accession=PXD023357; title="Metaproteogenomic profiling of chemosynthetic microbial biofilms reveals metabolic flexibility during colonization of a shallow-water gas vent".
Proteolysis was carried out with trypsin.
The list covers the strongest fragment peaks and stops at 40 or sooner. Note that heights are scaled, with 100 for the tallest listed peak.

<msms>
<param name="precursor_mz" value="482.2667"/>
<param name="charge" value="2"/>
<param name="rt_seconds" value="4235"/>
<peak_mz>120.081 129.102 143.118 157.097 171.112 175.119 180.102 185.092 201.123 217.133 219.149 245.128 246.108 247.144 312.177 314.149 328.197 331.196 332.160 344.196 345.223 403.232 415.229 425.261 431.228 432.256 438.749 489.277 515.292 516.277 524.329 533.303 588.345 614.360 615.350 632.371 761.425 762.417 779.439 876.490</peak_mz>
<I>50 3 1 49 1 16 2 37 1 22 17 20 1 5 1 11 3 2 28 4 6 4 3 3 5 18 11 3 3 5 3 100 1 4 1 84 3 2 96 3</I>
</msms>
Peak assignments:
  175.12 y1 +R
  345.22 y3 +GI
  432.26 y4 +S
  533.30 y5 +T
  632.37 y6 +V
  779.44 y7 +F
  876.49 y8 +P
  438.75 y8(2+)
  185.09 b2 +SP
  332.16 b3 +F
  431.23 b4 +V
  328.20 y3-NH3
  415.23 y4-NH3
  515.29 y5-H2O
  516.28 y5-NH3
  614.36 y6-H2O
  615.35 y6-NH3
  761.43 y7-H2O
  762.42 y7-NH3
  314.15 b3-H2O
  157.10 a2
  403.23 a4
  143.12 internal-GI-CO
  171.11 internal-GI
  201.12 internal-VT
  217.13 internal-PF-CO
  219.15 internal-FV-CO
  245.13 internal-PF
  246.11 internal-TSG
  247.14 internal-FV
  344.20 internal-PFV
  120.08 immonium F
Plausible peptides:
- SPFVTSGIR | confident
Formula: C43H70N12O13 | Calculated monoisotopic mass: 962.5185 Da | Precursor error: +0.3 ppm | Explained intensity: 97% | Bond coverage: 7 of 8 | Order taken from the database: G7-I8